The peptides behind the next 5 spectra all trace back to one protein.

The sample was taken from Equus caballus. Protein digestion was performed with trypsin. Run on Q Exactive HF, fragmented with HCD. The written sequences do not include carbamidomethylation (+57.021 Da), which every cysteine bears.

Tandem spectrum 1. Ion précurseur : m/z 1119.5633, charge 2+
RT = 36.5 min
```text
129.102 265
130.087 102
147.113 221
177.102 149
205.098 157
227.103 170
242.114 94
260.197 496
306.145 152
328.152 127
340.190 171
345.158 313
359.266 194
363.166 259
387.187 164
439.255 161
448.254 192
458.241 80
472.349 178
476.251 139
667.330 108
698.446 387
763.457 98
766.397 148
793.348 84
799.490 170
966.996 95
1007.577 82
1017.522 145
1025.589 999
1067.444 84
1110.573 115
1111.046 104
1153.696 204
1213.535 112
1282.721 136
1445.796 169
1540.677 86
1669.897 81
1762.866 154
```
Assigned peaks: y1-18 (129.10) | y1-17 (130.09) | y1 (147.11) | a2 (177.10) | b2 (205.10) | int(PE) (227.10) | y2 (260.20) | b3 (306.15) | int(PET) (328.15) | int(PEL) (340.19) | b4-18 (345.16) | y3 (359.27) | b4 (363.17) | int(TGID) (387.19) | int(PELV) (439.26) | a5 (448.25) | b5-18 (458.24) | y4 (472.35) | b5 (476.25) | int(PETPEL) (667.33) | y6 (698.45) | b8 (793.35) | y7 (799.49) | y17(2+) (967.00) | y9-18 (1007.58) | y18(2+) (1017.52) | y9 (1025.59) | b10-18 (1067.44) | p-18(2+) (1110.57) | p-17(2+) (1111.05) | y10 (1153.70) | b11 (1213.54) | y11 (1282.72) | y12 (1445.80) | b14 (1540.68) | y15 (1762.87)
Sequence: GFTGIDSDYEKPETPELVLK
How sure: near certain
Close rivals: -

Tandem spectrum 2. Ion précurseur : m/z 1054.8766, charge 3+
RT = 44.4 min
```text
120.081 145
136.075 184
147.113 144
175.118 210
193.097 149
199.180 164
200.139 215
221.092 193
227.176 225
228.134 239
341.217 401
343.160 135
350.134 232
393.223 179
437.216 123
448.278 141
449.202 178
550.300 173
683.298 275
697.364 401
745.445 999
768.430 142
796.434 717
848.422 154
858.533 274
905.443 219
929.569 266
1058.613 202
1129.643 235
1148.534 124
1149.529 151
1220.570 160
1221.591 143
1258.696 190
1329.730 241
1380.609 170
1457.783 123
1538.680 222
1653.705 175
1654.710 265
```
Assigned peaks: imm F (120.08) | y1 (147.11) | int(NL-28) (200.14) | int(NL) (228.13) | int(NLD) (343.16) | b4 (437.22) | y4 (448.28) | b5 (550.30) | int(PENNLD) (683.30) | b6 (697.36) | y7 (745.45) | b7 (796.43) | y8 (858.53) | y9 (929.57) | y10 (1058.61) | y11 (1129.64) | y12 (1258.70) | y13 (1329.73) | y14 (1457.78)
Sequence: GIHELFVPENNLDQVQAEAEALPSLSITK
How sure: near certain
Close rivals: -

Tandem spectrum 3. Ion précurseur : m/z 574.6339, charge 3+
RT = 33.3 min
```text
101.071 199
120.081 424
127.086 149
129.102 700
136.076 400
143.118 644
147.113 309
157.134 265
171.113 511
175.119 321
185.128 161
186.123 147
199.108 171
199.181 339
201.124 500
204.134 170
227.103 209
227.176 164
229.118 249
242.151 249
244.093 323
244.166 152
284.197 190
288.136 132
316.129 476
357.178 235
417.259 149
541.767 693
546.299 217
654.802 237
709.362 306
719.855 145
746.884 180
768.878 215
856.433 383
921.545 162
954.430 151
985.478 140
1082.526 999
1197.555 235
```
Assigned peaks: imm Q (101.07) | imm F (120.08) | y1-18 (129.10) | imm Y (136.08) | a2 (143.12) | y1 (147.11) | int(AI-28) (157.13) | b2 (171.11) | int(AI) (185.13) | int(PE-28) (199.11) | int(IL-28) (199.18) | int(PE) (227.10) | int(IL) (227.18) | int(LQ) (242.15) | int(QD) (244.09) | b3 (284.20) | int(LQD) (357.18) | y3 (417.26) | y8(2+) (541.77) | y4 (546.30) | y10-17(2+) (654.80) | y5 (709.36) | y11(2+) (719.86) | y6 (856.43) | y7 (985.48) | y8 (1082.53) | y9 (1197.56)
Sequence: VAILQDPEFYENRK
How sure: near certain
Close rivals: -

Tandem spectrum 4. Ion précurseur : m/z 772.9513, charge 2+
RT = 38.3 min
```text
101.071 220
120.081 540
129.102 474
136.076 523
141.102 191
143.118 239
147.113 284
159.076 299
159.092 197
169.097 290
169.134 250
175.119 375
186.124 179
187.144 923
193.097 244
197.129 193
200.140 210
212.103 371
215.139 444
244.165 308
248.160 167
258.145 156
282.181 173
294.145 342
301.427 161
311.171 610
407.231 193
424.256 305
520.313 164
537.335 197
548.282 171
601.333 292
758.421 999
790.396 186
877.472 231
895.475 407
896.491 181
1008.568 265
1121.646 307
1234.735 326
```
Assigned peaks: y1-18 (129.10) | y1 (147.11) | imm W (159.09) | int(PV-28) (169.13) | int(PV) (197.13) | b2 (212.10) | y2 (248.16) | b3-17 (294.15) | b3 (311.17) | b4-17 (407.23) | b4 (424.26) | b5-17 (520.31) | b5 (537.34) | y5 (548.28) | y7 (758.42) | y8-18 (877.47) | y8 (895.48) | y9 (1008.57) | y10 (1121.65) | y11 (1234.74)
Sequence: NPVLLLHPLGGWTK
How sure: near certain
Close rivals: -

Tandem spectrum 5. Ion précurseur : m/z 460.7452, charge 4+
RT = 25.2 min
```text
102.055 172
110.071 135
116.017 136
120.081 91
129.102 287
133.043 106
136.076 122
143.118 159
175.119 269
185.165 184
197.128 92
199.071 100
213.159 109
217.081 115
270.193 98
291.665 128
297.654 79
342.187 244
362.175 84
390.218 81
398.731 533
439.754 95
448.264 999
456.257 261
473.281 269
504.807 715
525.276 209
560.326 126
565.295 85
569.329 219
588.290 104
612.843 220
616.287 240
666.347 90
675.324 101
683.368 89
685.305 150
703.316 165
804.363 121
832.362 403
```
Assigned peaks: imm E (102.06) | imm H (110.07) | imm C(cam) (133.04) | y1 (175.12) | int(IV-28) (185.17) | int(SE-18) (199.07) | int(IV) (213.16) | int(SE) (217.08) | b2 (270.19) | y5(2+) (291.67) | y6(2+) (342.19) | y7-17(2+) (390.22) | y7(2+) (398.73) | y8-17(2+) (439.75) | y8(2+) (448.26) | b4 (456.26) | y9(2+) (504.81) | y10-18(2+) (560.33) | y5-17 (565.30) | y10(2+) (569.33) | a5 (588.29) | y11(2+) (612.84) | b5 (616.29) | y6-17 (666.35) | a6 (675.32) | y6 (683.37) | b6-18 (685.31) | b6 (703.32) | a7 (804.36) | b7 (832.36)
Sequence: RLEGCSEIVLTHGGRR
How sure: near certain
Close rivals: -

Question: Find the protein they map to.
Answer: 3'-phosphoadenosine 5'-phosphosulfate synthase 2 (PAPSS2, A0A3Q2HJZ9).

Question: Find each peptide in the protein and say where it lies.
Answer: GFTGIDSDYEKPETPELVLK (174-193), GIHELFVPENNLDQVQAEAEALPSLSITK (223-251), RLEGCSEIVLTHGGRR (314-329), VAILQDPEFYENRK (330-343), NPVLLLHPLGGWTK (441-454).

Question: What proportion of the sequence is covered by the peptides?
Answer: Coverage: 93 of 620 residues, 15%.